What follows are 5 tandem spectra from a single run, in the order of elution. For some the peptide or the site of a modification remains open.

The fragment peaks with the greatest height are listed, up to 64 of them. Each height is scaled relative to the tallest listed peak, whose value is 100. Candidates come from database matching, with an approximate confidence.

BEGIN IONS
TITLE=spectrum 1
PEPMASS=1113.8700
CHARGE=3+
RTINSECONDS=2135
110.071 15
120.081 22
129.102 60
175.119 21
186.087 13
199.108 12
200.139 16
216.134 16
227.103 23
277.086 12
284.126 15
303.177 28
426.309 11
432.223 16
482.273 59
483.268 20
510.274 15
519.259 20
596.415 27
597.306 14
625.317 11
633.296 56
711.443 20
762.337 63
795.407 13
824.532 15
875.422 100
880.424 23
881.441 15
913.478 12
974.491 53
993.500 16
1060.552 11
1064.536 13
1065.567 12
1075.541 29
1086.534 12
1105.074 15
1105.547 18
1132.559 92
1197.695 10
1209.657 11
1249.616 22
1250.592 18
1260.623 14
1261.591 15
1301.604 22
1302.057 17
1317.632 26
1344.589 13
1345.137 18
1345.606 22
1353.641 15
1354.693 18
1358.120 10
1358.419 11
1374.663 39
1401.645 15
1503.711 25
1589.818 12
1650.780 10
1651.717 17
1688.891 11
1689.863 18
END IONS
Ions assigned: {"875.422": "y8", "1132.559": "y11", "762.337": "y7", "633.296": "y6", "974.491": "y9", "1374.663": "y14", "1075.541": "y10", "303.177": "y3", "596.415": "b6", "1317.632": "y13", "1503.711": "y15", "175.119": "y1", "519.259": "y5", "711.443": "b7", "1345.137": "b27-NH3^2+", "200.139": "b2", "432.223": "y4", "1353.641": "b27^2+", "824.532": "b8", "1260.623": "y12", "795.407": "b16^2+", "186.087": "internal-GQ", "277.086": "internal-M[Oxidation]E", "1589.818": "b16", "1688.891": "b17", "426.309": "b4", "1197.695": "b12"}
Potential peptides: {"AKILGIDLGTTNSCMAVM[Oxidation]EGGQGTVLENSEGAR at M+1": "very high, 98%"}

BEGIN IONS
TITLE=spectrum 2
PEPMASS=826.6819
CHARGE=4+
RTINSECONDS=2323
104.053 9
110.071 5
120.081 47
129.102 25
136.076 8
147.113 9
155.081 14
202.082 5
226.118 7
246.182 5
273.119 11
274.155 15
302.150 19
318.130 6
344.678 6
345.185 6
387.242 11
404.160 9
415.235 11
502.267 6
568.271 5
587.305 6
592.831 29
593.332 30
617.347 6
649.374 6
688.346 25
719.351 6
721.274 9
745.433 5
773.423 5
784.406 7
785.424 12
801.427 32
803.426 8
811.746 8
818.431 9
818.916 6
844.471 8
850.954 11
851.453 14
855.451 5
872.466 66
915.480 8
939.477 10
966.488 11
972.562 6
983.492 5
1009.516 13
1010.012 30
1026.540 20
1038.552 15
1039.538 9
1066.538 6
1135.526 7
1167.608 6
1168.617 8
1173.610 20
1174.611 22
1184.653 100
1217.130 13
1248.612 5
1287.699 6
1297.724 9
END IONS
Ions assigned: {"1184.653": "y10", "872.466": "b8", "120.081": "F immonium", "801.427": "b7", "1010.012": "y18^2+ isotope", "593.332": "y10^2+ isotope", "592.831": "y10^2+", "688.346": "b6", "129.102": "y1-H2O", "1174.611": "b11 isotope", "1026.540": "b10", "1173.610": "b11", "302.150": "internal-PGF", "155.081": "internal-PG", "851.453": "y15^2+ isotope", "1009.516": "y18^2+", "785.424": "y14^2+", "273.119": "internal-SNA", "415.235": "internal-PGFI", "850.954": "y15^2+", "939.477": "b26^3+", "104.053": "M immonium", "404.160": "internal-MSNA", "147.113": "y1", "1297.724": "y11", "915.480": "y16^2+", "1168.617": "y10-NH3 isotope", "844.471": "a8", "226.118": "internal-APG", "784.406": "b7-NH3", "344.678": "b6^2+", "587.305": "b11^2+", "972.562": "y8", "1167.608": "y10-NH3", "649.374": "y11^2+", "617.347": "y5", "318.130": "internal-STE", "502.267": "internal-PGFIS", "202.082": "internal-SN", "246.182": "y2", "855.451": "b8-NH3", "745.433": "y6"}
Potential peptides: {"KVTC[Propionamide]NAIAPGFISTEMSNAIPDNLKEEIVK": "moderate, 70%", "none of these": "very low, 30%"}

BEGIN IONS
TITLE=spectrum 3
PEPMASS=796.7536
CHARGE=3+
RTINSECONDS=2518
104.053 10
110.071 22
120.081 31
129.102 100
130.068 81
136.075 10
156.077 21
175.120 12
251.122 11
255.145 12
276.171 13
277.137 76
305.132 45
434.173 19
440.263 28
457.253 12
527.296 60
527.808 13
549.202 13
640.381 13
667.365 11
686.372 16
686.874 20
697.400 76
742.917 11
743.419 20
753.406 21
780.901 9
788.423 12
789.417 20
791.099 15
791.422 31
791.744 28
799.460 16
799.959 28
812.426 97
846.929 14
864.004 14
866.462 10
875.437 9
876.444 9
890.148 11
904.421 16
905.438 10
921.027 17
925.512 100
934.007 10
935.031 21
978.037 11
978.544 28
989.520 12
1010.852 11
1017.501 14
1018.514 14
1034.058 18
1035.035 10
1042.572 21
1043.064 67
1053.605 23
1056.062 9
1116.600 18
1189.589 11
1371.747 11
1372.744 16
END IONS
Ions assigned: {"925.512": "y9", "812.426": "y8", "130.068": "a1", "277.137": "a2", "697.400": "y7", "527.296": "y5", "305.132": "b2", "120.081": "F immonium", "440.263": "y4", "799.959": "y15^2+ isotope", "1053.605": "y10", "1042.572": "y19^2+", "686.874": "y13^2+ isotope", "434.173": "b3", "1034.058": "y19-NH3^2+", "1372.744": "y13 isotope", "799.460": "y15^2+", "904.421": "b7", "686.372": "y13^2+", "1017.501": "b8", "549.202": "b4", "276.171": "internal-FK", "640.381": "y6", "175.120": "y1", "989.520": "a8", "255.145": "y2-NH3", "1371.747": "y13", "742.917": "y14^2+", "978.037": "y18^2+", "104.053": "M immonium"}
Potential peptides: {"[Delta:H(2)C(2)]-MFEDNKLLGNFKLDGISPAPR": "high, 85%", "none of these": "very low, 15%"}

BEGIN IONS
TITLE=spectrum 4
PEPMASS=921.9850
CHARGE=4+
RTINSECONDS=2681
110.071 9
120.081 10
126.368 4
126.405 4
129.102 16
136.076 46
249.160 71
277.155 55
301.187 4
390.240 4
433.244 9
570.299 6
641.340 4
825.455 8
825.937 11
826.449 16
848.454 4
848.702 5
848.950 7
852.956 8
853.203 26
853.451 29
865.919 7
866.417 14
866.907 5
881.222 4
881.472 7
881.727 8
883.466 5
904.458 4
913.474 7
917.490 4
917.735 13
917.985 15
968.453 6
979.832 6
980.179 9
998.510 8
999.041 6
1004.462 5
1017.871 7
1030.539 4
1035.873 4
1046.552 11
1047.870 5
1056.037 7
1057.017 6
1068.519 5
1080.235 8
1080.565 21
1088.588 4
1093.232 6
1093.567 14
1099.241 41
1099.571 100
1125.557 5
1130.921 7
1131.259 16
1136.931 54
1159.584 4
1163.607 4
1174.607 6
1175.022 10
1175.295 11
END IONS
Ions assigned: {"1099.571": "y32^3+ isotope", "249.160": "a2", "277.155": "b2", "1136.931": "y33^3+", "136.076": "Y immonium", "1099.241": "y32^3+", "853.451": "y33^4+ 2nd isotope", "853.203": "y33^4+ isotope", "1080.565": "y31^3+ isotope", "129.102": "y1-H2O", "917.985": "parent-NH3^4+ isotope", "917.735": "parent-NH3^4+", "825.937": "y17^2+", "1046.552": "y30^3+", "110.071": "H immonium", "433.244": "y5", "881.727": "y34^4+ 2nd isotope", "825.455": "y9", "852.956": "y33^4+", "1080.235": "y31^3+", "998.510": "y20^2+", "881.472": "y34^4+ isotope", "1056.037": "y21^2+", "570.299": "y6", "979.832": "y28^3+", "1174.607": "y34^3+", "883.466": "y18^2+", "641.340": "y7", "917.490": "parent-H2O^4+", "390.240": "b3", "881.222": "y34^4+", "1163.607": "y23^2+"}
Potential peptides: {"YLLGTSIARPC[Propionamide]ISKDMVDLAIREGADAIAHGATGK": "very low, 35%", "none of these": "moderate, 65%"}

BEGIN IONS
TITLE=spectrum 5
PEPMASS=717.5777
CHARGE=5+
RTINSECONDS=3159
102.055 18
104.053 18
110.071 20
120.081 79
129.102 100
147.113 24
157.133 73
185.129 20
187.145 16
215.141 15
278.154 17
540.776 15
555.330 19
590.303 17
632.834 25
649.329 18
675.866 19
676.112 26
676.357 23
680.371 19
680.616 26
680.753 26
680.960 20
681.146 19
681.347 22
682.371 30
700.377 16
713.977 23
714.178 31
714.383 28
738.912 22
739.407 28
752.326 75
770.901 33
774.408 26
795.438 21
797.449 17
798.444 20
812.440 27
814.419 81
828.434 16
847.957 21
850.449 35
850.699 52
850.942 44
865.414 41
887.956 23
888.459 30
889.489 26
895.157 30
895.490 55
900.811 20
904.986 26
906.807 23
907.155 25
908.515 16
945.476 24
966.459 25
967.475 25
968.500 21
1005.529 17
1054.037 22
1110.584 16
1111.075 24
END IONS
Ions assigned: {"129.102": "y1-H2O", "814.419": "y14^2+", "120.081": "F immonium", "752.326": "y6", "157.133": "a2", "865.414": "y7", "770.901": "y13^2+", "714.178": "parent-NH3^5+ isotope", "682.371": "b12^2+", "888.459": "y15^2+ isotope", "714.383": "parent-NH3^5+ 2nd isotope", "812.440": "b14^2+", "904.986": "b16^2+", "966.459": "y8", "632.834": "b11^2+", "967.475": "y25^3+", "147.113": "y1", "713.977": "parent-NH3^5+", "887.956": "y15^2+", "906.807": "b24^3+", "738.912": "b13^2+", "1054.037": "y18^2+", "847.957": "b15^2+", "110.071": "H immonium", "798.444": "b7", "185.129": "b2", "102.055": "E immonium", "104.053": "M immonium", "649.329": "y5", "278.154": "y2", "1110.584": "y19^2+", "187.145": "internal-IT-CO", "215.141": "internal-IT"}
Potential peptides: {"AIKEQLDSLEHVIFANFSHRPAITLCEELMK at M+1": "very high, 98%"}

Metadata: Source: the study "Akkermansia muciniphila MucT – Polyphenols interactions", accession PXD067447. The sample material stems from Akkermansia muciniphila ATCC BAA-835. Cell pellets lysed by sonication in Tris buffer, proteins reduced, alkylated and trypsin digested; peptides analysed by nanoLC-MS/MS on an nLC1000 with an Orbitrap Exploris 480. Sample details: strain: MucT (ATCC BAA-835); material: cells; medium: basal medium; treatment: vehicle control; time: 21 h. The enzyme used for digestion was trypsin. Acquired on Orbitrap Exploris 480 with HCD.